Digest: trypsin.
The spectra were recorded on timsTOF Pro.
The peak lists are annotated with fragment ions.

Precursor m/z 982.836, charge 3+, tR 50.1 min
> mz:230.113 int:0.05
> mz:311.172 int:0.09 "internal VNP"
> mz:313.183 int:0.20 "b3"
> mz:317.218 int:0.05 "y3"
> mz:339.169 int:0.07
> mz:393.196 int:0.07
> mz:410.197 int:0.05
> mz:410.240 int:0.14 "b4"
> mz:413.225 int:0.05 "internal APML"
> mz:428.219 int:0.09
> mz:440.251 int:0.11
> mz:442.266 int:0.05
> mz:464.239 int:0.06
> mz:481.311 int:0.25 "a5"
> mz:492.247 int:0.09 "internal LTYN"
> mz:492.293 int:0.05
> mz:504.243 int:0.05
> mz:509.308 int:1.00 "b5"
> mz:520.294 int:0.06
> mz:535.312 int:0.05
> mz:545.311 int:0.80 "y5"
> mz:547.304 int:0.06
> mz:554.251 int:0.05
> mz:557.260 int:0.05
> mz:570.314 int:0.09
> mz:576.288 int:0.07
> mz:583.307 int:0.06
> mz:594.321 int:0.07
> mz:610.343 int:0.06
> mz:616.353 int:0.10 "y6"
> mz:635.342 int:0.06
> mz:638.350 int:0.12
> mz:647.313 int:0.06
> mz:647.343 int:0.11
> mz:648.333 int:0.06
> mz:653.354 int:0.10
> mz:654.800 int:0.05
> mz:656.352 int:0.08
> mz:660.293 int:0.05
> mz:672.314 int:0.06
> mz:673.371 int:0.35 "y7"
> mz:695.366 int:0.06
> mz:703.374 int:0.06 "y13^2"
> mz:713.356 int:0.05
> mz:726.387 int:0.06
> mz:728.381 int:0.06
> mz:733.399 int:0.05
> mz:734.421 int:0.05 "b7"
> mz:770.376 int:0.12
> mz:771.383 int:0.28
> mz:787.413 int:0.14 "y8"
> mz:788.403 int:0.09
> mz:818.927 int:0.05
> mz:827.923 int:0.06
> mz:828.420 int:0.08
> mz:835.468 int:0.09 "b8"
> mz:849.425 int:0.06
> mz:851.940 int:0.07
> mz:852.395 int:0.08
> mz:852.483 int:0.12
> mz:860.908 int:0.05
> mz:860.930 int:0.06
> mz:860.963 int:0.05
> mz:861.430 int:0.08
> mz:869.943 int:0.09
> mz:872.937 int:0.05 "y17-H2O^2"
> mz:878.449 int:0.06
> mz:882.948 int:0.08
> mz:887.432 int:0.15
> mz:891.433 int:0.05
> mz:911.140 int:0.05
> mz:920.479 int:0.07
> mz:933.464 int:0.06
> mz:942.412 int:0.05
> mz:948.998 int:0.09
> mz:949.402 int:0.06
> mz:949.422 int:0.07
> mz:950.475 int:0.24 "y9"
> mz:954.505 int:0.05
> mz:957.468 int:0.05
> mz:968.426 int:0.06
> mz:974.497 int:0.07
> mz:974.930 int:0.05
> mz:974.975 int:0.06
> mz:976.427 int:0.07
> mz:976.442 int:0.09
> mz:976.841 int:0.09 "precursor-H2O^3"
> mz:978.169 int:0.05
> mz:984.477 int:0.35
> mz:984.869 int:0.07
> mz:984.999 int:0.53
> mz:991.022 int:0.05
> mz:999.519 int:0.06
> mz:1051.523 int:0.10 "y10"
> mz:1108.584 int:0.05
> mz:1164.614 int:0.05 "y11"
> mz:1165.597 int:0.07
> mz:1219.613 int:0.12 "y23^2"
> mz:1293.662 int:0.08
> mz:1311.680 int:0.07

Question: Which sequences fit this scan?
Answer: VVNPVPQTTFTGENGLQLTYNGAPMLGK
Match confidence: confident, 99%
Next best: none close

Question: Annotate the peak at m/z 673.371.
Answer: m/z 673.371 is labelled y7, which refers to the last 7 residues (GAPMLGK), charge 1+.